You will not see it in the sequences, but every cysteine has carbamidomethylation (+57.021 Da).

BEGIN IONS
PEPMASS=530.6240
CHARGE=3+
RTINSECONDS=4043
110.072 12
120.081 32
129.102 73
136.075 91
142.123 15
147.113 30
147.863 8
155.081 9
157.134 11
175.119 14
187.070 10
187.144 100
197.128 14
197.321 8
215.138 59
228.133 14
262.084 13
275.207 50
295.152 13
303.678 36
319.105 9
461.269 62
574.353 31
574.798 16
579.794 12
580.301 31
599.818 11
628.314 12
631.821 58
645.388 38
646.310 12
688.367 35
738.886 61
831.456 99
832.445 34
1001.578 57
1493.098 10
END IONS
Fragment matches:
y1 +K 147.113
y2 +K 275.207
y4 +AD 461.269
y5 +I 574.353
y6 +A 645.388
y8 +GE 831.456
y10 +GL 1001.578
y11^2 +M[Oxidation] 574.798
y12^2 +N 631.821
y13^2 +L 688.367
y14^2 +T 738.886
b2 +IT 215.138
b6 646.310
y1-18 129.102
y12-64^2 599.818
b2-18 197.128
b6-18 628.314
a2 187.144
internal GE 187.070
internal LN 228.133
internal NM[Oxidation] 262.084
internal NM[Oxidation]G 319.105
Rank 1: ITLNM[Oxidation]GLGEAIADKK (0.99)
PTMs: oxidation on M5; Error: +0.5 ppm; Explained intensity: 72%; Neutral mass: 1588.850 Da

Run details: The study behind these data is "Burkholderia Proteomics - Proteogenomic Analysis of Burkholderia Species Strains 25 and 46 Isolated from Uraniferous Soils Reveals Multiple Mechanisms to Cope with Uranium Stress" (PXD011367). The sample was obtained from Burkholderia sp. H5.7(2011). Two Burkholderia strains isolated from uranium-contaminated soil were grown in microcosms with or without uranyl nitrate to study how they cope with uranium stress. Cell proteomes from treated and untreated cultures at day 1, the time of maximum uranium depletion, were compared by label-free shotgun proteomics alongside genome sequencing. Sample conditions: strain: SRS-46; genome: SAMN08567954; material: cells; treatment: untreated (no uranium); dose: 0 µM uranium; time: 1 day; medium: 4 M medium with 0.04% yeast extract. Enzymatic digestion was performed using trypsin. The spectra were recorded on Q Exactive.